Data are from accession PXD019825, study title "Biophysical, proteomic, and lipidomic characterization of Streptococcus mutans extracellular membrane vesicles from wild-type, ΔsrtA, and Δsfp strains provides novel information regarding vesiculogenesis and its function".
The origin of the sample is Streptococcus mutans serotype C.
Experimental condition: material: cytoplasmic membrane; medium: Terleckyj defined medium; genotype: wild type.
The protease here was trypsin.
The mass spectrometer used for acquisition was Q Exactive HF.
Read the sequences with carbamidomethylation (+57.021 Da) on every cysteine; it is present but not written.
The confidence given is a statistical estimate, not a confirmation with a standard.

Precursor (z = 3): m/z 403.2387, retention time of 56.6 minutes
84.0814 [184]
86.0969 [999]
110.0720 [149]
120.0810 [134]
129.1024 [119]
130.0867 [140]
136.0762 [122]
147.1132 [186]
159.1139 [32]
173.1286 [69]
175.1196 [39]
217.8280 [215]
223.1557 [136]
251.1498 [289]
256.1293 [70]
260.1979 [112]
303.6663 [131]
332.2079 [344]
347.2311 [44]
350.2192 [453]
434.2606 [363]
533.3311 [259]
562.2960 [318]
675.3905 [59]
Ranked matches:
* HIVPDIVSSIK, 99%
Formula: C55H94N14O16; Precursor error: -2.4 ppm; Share of listed intensity explained: 84%; Observed mass: 1206.694 Da
Explained peaks: y1 (147.11), y2 (260.20), y3 (347.23), y4 (434.26), y5 (533.33), b2 (251.15), b3 (350.22), b5 (562.30), b6 (675.39), y1-H2O (129.10), y1-NH3 (130.09), b3-H2O (332.21), a2 (223.16), imm(K-NH3) (84.08), imm(L/I) (86.10), imm(H) (110.07)